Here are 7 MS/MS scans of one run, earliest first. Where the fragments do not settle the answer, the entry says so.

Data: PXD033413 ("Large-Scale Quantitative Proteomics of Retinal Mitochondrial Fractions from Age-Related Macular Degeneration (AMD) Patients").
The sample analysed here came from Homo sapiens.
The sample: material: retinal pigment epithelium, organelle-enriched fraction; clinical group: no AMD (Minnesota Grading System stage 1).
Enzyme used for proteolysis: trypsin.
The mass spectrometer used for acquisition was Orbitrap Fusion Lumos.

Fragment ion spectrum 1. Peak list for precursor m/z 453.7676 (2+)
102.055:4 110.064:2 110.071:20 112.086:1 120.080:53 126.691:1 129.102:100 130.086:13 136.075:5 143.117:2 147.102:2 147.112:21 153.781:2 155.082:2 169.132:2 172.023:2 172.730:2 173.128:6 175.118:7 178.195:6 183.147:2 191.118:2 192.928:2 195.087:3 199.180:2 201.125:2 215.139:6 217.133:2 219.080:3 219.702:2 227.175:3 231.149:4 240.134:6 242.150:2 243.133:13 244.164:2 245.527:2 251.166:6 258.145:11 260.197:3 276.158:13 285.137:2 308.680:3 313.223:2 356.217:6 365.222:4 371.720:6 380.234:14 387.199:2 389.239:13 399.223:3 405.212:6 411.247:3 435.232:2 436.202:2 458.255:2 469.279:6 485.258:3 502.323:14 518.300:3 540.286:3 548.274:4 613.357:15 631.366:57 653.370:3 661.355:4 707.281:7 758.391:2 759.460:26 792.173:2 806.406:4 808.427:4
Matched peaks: 147.112 [y1]; 276.158 [y2]; 389.239 [y3]; 502.323 [y4]; 631.366 [y5]; 759.460 [y6]; 380.234 [y6++]; 405.212 [b3]; 518.300 [b4]; 129.102 [y1-H2O]; 130.086 [y1-NH3]; 258.145 [y2-H2O]; 613.357 [y5-H2O]; 371.720 [y6-NH3++]; 387.199 [b3-H2O]; 199.180 [internal LL-CO]; 215.139 [internal EL-CO]; 227.175 [internal LL]; 243.133 [internal EL]; 356.217 [internal ELL]; 485.258 [internal ELLE]; 102.055 [Imm-E]; 120.080 [Imm-F]
Peptide matches:
- FKELLEK [about even]
- KFELLEK [less likely]
The order of two neighbouring residues is in doubt.
Neutral mass: 905.521 Da

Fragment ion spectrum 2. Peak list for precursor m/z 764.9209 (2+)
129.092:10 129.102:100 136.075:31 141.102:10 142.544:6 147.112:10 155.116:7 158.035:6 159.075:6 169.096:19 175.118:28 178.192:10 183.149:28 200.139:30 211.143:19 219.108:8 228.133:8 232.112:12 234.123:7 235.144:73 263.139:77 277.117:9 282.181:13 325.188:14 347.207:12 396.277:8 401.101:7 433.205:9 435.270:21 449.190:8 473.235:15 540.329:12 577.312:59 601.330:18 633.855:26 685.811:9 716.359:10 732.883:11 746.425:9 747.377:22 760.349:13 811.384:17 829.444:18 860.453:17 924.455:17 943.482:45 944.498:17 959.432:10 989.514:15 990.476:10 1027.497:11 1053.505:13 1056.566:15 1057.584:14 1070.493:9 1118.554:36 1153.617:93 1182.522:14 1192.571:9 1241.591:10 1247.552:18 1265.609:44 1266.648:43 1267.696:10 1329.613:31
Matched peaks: 147.112 [y1]; 473.235 [y5]; 601.330 [y6]; 716.359 [y7]; 829.444 [y8]; 943.482 [y9]; 1056.566 [y10]; 1153.617 [y11]; 577.312 [y11++]; 633.855 [y12++]; 263.139 [b2]; 129.102 [y1-H2O]; 235.144 [a2]; 325.188 [internal PLN]; 136.075 [Imm-Y]
Peptide matches:
- YVLPLNIDKAD(-h2o)TGK [about even]
- YVLPLNIDKADT(-h2o)GK [less likely]
Localization is not certain.
Protein's organism: Homo sapiens | Neutral mass: 1527.827 Da

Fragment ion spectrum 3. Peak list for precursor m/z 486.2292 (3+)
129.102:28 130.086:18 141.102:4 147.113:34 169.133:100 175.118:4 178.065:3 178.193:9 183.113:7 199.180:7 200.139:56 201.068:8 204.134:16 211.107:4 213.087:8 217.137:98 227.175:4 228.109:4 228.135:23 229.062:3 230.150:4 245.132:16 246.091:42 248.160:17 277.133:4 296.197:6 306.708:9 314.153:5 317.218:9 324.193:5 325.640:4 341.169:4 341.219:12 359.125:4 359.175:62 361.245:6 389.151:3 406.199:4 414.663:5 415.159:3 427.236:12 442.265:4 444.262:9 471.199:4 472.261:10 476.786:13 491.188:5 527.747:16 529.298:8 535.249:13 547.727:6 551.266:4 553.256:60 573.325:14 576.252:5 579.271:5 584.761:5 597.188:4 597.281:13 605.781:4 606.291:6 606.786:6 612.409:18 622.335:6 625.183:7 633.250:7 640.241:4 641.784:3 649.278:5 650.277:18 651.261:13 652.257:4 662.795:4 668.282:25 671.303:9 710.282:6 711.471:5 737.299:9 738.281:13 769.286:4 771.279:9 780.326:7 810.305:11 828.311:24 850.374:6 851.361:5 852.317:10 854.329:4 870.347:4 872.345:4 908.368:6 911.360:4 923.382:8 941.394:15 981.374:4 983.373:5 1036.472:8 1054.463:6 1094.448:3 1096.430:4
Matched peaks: 147.113 [y1]; 248.160 [y2]; 361.245 [y3]; 573.325 [y5]; 872.345 [y7]; 606.786 [y10++]; 245.132 [b2]; 359.175 [b3]; 472.261 [b4]; 1096.430 [b9]; 129.102 [y1-H2O]; 130.086 [y1-NH3]; 230.150 [y2-H2O]; 854.329 [y7-H2O]; 341.169 [b3-H2O]; 217.137 [a2]; 444.262 [a4]; 341.219 [internal NLI]
Peptide matches:
- IMNLIC(cam)DPDLTK + an aluminium ion in place of three protons (+23.958 Da) (site open) [highly likely]
Protein's organism: Homo sapiens | Neutral mass: 1455.666 Da

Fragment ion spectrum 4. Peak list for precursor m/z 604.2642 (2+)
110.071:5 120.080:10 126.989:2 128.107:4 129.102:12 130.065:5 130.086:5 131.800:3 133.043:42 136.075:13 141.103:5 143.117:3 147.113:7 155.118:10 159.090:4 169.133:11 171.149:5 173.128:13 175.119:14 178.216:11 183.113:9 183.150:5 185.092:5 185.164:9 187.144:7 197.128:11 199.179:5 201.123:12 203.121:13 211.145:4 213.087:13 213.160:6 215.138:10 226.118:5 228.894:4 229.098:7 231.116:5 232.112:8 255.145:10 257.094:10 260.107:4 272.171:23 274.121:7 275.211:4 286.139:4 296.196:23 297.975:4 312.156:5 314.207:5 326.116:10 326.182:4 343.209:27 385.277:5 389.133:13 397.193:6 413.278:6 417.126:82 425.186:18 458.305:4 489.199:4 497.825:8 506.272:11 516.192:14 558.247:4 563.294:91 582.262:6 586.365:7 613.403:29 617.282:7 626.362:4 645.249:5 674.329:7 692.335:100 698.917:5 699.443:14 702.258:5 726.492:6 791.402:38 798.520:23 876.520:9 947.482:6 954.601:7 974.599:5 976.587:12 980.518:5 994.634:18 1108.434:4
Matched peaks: 175.119 [y1]; 272.171 [y2]; 343.209 [y3]; 506.272 [y4]; 563.294 [y5]; 692.335 [y6]; 791.402 [y7]; 257.094 [b2]; 417.126 [b3]; 516.192 [b4]; 702.258 [b6]; 255.145 [y2-NH3]; 326.182 [y3-NH3]; 674.329 [y6-H2O]; 229.098 [a2]; 389.133 [a3]; 232.112 [internal C(cam)V-CO]; 260.107 [internal C(cam)V]; 274.121 [internal LC(cam)]; 286.139 [internal VEG]; 133.043 [Imm-C(cam)]; 136.075 [Imm-Y]
Peptide matches:
- C(pyrocam)LC(cam)VEGYAPR [more likely than not]
Neutral mass: 1206.514 Da

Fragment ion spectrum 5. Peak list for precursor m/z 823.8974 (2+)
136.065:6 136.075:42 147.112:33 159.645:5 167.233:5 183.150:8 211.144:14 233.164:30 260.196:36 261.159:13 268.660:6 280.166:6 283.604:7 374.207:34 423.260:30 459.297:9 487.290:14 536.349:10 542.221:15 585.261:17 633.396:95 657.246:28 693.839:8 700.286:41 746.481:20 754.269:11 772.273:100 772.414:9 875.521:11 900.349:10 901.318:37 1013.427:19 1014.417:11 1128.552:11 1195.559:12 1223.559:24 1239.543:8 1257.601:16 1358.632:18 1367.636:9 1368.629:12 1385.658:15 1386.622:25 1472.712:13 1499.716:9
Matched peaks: 147.112 [y1]; 260.196 [y2]; 423.260 [y3]; 536.349 [y4]; 633.396 [y5]; 746.481 [y6]; 875.521 [y7]; 1386.622 [y11]; 261.159 [b2]; 542.221 [b4]; 657.246 [b5]; 772.273 [b6]; 901.318 [b7]; 1014.417 [b8]; 1368.629 [y11-H2O]; 754.269 [b6-H2O]; 233.164 [a2]; 183.150 [internal IP-CO]; 211.144 [internal IP]; 374.207 [internal PLY]; 487.290 [internal IPLY]; 136.075 [Imm-Y]
Peptide matches:
- LFQEDDEIPLYLK with an aluminium ion in place of three protons (+23.958 Da); the site is not settled [highly likely]
Protein's organism: Homo sapiens | Neutral mass: 1645.780 Da

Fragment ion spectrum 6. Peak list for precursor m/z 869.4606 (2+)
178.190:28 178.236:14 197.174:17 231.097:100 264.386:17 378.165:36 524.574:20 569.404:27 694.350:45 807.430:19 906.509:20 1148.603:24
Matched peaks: 231.097 [y2]; 378.165 [y3]; 694.350 [b6]; 807.430 [b7]; 906.509 [b8]; 1148.603 [b10]
Peptide matches:
- IDTHNIIVNQLVFPD [highly likely]
Elemental formula: C79H124N20O24 | Protein's organism: Homo sapiens | Neutral mass: 1736.907 Da

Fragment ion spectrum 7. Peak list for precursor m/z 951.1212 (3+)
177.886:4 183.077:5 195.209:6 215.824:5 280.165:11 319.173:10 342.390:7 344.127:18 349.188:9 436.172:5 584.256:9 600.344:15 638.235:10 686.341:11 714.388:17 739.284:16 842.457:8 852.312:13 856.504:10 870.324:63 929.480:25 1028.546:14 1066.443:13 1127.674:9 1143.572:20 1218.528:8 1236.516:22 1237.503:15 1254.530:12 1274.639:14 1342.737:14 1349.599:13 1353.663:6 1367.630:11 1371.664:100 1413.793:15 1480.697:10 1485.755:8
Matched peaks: 319.173 [y3]; 600.344 [y6]; 714.388 [y7]; 842.457 [y8]; 929.480 [y9]; 1028.546 [y10]; 1143.572 [y11]; 1274.639 [y12]; 1371.664 [y13]; 686.341 [y13++]; 638.235 [b5]; 739.284 [b6]; 870.324 [b7]; 1066.443 [b9]; 584.256 [b10++]; 1254.530 [b11]; 1367.630 [b12]; 1480.697 [b13]; 349.188 [y7-NH3++]; 1353.663 [y13-H2O]; 852.312 [b7-H2O]; 1236.516 [b11-H2O]; 1237.503 [b11-NH3]; 1349.599 [b12-H2O]; 344.127 [internal PMD]
Peptide matches:
- C(cam)Q(-nh3)THQTMPVTSILPMDVSQNPLASGR [less likely]
- C(cam)QTHQ(-nh3)TMPVTSILPMDVSQNPLASGR [less likely]
Localization is not certain.
Neutral mass: 2850.342 Da